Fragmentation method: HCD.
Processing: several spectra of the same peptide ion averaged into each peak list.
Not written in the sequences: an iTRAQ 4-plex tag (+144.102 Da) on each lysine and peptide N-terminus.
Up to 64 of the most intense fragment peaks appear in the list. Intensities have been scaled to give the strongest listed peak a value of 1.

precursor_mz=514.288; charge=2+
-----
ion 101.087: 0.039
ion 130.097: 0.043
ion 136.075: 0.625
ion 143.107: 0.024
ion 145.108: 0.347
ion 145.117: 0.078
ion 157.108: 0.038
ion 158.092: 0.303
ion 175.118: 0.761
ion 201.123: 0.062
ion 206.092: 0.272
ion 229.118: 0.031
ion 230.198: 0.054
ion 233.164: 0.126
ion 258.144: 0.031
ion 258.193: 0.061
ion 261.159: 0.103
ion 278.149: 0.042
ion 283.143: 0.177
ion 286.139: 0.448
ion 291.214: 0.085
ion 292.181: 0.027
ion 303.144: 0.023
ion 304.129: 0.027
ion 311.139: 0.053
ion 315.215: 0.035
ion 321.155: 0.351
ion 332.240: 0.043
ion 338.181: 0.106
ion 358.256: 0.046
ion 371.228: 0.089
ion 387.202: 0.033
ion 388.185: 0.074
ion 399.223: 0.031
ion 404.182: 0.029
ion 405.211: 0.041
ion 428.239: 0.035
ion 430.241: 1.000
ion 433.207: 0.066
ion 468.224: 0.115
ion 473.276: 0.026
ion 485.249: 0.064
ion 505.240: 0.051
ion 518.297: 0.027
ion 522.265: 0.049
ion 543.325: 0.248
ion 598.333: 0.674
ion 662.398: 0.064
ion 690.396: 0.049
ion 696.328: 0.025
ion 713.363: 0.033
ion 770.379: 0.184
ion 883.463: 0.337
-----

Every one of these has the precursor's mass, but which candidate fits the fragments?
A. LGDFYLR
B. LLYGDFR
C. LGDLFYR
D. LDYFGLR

C, namely LGDLFYR. Totals of matched b and y ions: 7 for A, 3 for B, 11 for C and 3 for D.

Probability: 99%
Peak annotations:
ion	m/z
y1	175.12
y2	338.18
y3	485.25
y4	598.33
y5	713.36
y6	770.38
b1	258.19
b2	315.22
b3	430.24
b4	543.33
b5	690.40
y1-H2O	157.11
y1-NH3	158.09
y2-NH3	321.16
y3-NH3	468.22
y5-NH3	696.33
a1	230.20
a5	662.40
internal DL-CO	201.12
internal DL	229.12
internal LF-CO	233.16
internal LF	261.16
internal FY-CO	283.14
internal GDL	286.14
internal FY	311.14
internal GDLF	433.21
immonium Y	136.08
whole tag	145.11